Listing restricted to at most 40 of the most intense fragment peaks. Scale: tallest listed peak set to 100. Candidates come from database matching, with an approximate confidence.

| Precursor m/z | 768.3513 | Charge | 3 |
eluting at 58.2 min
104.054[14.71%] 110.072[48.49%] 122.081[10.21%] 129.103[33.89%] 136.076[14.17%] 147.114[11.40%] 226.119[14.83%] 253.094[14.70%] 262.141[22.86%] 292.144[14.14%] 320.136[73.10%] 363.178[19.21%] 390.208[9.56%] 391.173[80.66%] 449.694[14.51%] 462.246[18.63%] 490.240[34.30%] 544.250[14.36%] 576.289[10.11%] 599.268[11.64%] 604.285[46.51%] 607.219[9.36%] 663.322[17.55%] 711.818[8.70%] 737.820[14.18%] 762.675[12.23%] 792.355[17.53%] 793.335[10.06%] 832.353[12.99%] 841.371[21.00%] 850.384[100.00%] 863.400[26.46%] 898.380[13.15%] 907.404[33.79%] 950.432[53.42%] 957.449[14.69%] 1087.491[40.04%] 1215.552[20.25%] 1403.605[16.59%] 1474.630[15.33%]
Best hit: [Gln->pyro-Glu]-QAHAVNPQAGMQHSAESWGTGR
Confidence in the match: confident, 99%
PTMs: cyclisation to pyroglutamate on the N-terminus; Theoretical neutral mass: 2302.0298 Da; Bond coverage: 15 of 21; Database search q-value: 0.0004; Species: Paramecium tetraurelia; Observed mass: 2302.032 Da; Residues whose order the peaks leave open: Q1-H3, P7-Q8, G19-R22
Peak labels:
y(4)	390.208
y(5)	576.289
y(6)	663.322
y(7)	792.355
y(8)	863.400
y(9)	950.432
y(10)	1087.491
y(10)²⁺	544.250
y(11)	1215.552
y(13)	1403.605
y(14)	1474.630
y(14)²⁺	737.820
y(16)²⁺	850.384
y(17)²⁺	907.404
b(3)	320.136
b(4)	391.173
b(5)	490.240
b(6)	604.285
b(10)	957.449
y(11)-H2O²⁺	599.268
y(15)-NH3²⁺	793.335
y(16)-H2O²⁺	841.371
b(14)-H2O²⁺	711.818
a(3)	292.144
a(4)	363.178
a(5)	462.246
p-NH3³⁺	762.675
PQ internal	226.119
Imm-M	104.054
Imm-H	110.072

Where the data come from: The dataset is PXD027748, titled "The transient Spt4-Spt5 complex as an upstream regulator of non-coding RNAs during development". The sample was taken from Paramecium tetraurelia. Digestion of the proteins employed trypsin. Source instrument: Q Exactive.